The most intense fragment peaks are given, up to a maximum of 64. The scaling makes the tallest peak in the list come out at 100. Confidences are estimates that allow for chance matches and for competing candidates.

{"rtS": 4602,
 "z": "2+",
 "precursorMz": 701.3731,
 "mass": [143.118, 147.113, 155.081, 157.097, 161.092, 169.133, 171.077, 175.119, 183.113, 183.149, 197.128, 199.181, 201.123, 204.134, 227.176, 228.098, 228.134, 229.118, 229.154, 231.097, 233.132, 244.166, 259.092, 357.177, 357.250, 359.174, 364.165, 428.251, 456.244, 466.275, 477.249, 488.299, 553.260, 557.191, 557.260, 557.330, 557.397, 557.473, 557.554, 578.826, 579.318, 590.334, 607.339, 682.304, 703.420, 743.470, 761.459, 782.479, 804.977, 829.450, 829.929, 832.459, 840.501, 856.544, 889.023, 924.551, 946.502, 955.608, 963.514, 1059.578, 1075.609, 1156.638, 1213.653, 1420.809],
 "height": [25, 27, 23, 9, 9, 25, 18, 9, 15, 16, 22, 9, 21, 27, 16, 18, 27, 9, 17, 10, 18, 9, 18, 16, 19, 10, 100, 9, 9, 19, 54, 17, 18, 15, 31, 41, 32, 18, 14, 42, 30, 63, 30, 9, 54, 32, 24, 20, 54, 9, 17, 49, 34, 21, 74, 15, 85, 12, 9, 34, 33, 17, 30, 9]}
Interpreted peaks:
- 147.113: y1
- 155.081: int(GP)
- 161.092: a2
- 171.077: b2-18
- 199.181: int(IL-28)
- 204.134: y2
- 227.176: int(IL)
- 228.098: b3-18
- 228.134: int(LN)
- 357.177: int(LNE)
- 364.165: y3
- 428.251: a5
- 456.244: b5
- 477.249: y4
- 553.260: b6-17
- 578.826: y10^2
- 590.334: y5
- 607.339: y11^2
- 682.304: b7-17
- 703.420: y6
- 832.459: y7
- 946.502: y8
- 1059.578: y9
- 1156.638: y10
- 1213.653: y11
ID: TSGPLNEILIC[+57.0215]GK - 99%
PTMs: carbamidomethylation on C11 | Calculated monoisotopic mass: 1400.7334 Da | Source protein: PHD finger protein 19 (PHF19, Q5T6S3) | Location: 106-118 | Species: Homo sapiens

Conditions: Species: Homo sapiens. Conditions of this sample: strain: NB4; material: cells; medium: RPMI-1640; method: label-free nanoLC-MS/MS, Q Exactive, Top10 HCD. Enzyme used for proteolysis: trypsin. Peptides were fragmented with HCD.